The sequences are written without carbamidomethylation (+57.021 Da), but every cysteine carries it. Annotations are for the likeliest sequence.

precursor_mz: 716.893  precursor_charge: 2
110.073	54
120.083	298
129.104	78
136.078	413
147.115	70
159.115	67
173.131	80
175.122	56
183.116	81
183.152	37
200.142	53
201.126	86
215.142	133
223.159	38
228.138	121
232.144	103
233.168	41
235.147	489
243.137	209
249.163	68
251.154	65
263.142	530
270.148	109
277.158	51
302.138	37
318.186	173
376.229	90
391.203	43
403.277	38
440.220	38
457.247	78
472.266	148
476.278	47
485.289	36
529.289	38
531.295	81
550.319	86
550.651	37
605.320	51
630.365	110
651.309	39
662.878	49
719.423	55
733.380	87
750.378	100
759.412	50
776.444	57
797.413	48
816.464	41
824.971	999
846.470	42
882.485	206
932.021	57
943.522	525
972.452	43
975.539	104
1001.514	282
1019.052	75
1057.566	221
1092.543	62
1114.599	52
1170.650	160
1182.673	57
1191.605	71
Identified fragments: y1 147.115, y4 476.278, y5 605.320, y6 733.380, y7 846.470, y8 943.522, y8++ 472.266, y9 1057.566, y9++ 529.289, y10 1170.650, b2 263.142, b3 376.229, y1-H2O 129.104, a2 235.147, int. YLN 391.203, Imm-Y 136.078
Suggested sequence: VYLNPIQETLDK 0.90
Molecular formula: C65H105N15O21 | Bond coverage: 8 of 11 | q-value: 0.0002 | Source protein: Peptidoglycan binding domain protein (BN424_mp0035, A0A1Z5AWZ2) | Position in protein: 316-327 | Taxon: Carnobacterium maltaromaticum | Order not shown by the fragments: V1-Y2, T9-D11

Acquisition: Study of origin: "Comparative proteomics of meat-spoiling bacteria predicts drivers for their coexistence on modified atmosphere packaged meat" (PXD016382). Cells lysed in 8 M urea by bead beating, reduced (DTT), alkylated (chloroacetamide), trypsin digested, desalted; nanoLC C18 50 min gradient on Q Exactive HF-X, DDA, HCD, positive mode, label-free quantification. Recorded for this sample: material: bacterial cells; medium: meat simulation medium; time: exponential growth phase. The proteins had been digested by trypsin. Precursors were fragmented using HCD; instrument: Q Exactive HF-X.